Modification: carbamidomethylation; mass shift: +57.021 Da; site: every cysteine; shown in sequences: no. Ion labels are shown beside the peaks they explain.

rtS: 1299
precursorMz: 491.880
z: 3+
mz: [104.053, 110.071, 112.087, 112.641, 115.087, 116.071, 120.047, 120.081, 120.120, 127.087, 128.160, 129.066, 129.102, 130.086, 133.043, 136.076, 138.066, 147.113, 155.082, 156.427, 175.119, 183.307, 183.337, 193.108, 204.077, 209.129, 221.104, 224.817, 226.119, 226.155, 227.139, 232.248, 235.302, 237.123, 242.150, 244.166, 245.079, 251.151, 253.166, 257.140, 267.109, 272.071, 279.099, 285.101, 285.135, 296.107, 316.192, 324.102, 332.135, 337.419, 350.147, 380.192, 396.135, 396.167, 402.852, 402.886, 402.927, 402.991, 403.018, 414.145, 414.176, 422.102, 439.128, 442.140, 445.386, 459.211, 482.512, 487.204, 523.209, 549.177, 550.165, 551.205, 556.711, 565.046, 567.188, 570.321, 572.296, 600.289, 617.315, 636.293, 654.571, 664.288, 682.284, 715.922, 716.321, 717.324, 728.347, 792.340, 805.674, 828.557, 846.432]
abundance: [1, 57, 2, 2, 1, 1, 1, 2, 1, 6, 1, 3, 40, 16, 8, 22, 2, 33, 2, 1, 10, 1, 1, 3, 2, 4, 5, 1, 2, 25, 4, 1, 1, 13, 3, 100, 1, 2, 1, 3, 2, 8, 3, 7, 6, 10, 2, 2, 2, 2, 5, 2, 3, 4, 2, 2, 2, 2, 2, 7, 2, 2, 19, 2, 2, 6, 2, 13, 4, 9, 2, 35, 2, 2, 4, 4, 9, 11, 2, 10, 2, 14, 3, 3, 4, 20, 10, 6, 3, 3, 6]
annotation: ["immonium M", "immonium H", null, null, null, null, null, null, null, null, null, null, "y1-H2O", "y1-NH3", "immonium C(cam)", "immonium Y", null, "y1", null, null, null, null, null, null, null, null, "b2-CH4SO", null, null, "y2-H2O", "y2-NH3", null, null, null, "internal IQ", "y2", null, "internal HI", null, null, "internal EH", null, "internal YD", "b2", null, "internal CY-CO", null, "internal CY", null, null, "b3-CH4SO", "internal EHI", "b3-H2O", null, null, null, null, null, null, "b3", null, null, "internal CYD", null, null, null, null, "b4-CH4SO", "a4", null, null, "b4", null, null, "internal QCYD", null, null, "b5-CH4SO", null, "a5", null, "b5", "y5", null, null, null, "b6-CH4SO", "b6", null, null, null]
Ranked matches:
1. HM(ox)EHIQCYDPK: 99%
Chemical formula: C62H92N18O20S2; Share of listed intensity explained: 72%; Bonds covered: 7 of 10; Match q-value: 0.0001; Source protein: Glutamine synthetase (G4V9E4); Stretches of unproven order: H1-M2, C7-D9

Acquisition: Taxon: Schistosoma mansoni. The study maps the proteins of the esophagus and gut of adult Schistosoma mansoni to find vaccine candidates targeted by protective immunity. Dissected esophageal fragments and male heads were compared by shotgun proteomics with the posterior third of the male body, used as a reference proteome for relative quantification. Sample details: material: esophageal fragment; time: adult, 45 days after mouse infection. The proteins underwent trypsin digestion.